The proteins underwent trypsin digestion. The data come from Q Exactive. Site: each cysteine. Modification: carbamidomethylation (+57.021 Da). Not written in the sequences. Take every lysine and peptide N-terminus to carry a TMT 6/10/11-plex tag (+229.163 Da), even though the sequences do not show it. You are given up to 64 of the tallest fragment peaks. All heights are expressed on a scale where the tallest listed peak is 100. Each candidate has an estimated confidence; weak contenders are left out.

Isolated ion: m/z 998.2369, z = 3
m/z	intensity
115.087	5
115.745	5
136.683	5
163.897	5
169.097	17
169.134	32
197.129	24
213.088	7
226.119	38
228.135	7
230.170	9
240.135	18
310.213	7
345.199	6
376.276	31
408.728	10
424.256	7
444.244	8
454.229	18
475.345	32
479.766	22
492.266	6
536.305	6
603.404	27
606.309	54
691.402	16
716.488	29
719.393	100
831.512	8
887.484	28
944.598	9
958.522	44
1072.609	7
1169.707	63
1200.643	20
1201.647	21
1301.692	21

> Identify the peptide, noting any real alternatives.
#1 DFNLPAALETPVLNVPQLDLQVK [0.99]

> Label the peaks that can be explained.
719.393 b4, 1169.707 y8, 606.309 b3, 958.522 b7, 226.119 PQ internal, 475.345 y2, 169.134 PV-CO internal, 376.276 y1, 716.488 y4, 887.484 b6, 603.404 y3, 197.129 PV internal, 1201.647 b9 isotope, 1301.692 b10, 1200.643 b9, 454.229 PQLD internal, 240.135 PAA internal, 169.097 PA internal, 691.402 a4, 944.598 y6, 230.170 whole tag, 831.512 y5, 310.213 PVL internal, 228.135 NL internal, 424.256 PVLN internal, 492.266 b2, 345.199 b1

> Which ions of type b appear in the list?
b1, b2, b3, b4, b6, b7, b9 and b10.

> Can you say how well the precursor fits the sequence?
Error in ppm: -5.4 (calculated m/z 998.2423).

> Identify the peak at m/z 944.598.
The peak at m/z 944.598 comes from y6, that is, the last 6 residues (LDLQVK), charge 1+.